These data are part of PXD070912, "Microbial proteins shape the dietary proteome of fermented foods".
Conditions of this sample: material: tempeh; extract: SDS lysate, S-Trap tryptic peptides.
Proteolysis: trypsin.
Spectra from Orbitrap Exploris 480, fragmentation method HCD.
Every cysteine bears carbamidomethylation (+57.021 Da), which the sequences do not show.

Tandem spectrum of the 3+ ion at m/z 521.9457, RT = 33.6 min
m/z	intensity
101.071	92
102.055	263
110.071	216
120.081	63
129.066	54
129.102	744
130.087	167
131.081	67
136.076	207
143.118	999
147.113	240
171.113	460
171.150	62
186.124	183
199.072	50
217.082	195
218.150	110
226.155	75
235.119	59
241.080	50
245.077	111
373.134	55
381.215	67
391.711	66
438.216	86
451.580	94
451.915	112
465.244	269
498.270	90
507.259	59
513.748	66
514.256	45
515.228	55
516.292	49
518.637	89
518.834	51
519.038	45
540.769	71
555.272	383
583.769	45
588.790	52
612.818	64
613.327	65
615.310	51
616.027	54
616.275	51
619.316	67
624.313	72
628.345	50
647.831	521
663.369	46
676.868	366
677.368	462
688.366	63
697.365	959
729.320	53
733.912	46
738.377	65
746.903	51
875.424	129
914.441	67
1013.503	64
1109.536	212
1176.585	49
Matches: {"AVVGKPHHEEVYAK": 0.99}
Mods: none
Molecular formula: C71H110N20O20
Share of listed intensity explained: 66%
Cleavages seen: 9 of 13
Precursor neutral mass: 1562.815 Da
Interpreted peaks: immonium E = 102.055, immonium H = 110.071, y1-H2O = 129.102, y1-NH3 = 130.087, immonium Y = 136.076, a2 = 143.118, y1 = 147.113, b2 = 171.113, internal GK = 186.124, y2 = 218.150, internal KP = 226.155, internal PH = 235.119, y3 = 381.215, y7(2+) = 438.216, y12(3+) = 465.244, y13(3+) = 498.270, y9(2+) = 555.272, y10(2+) = 619.316, y11(2+) = 647.831, y12(2+) = 697.365, y13(2+) = 746.903, y7 = 875.424, y9 = 1109.536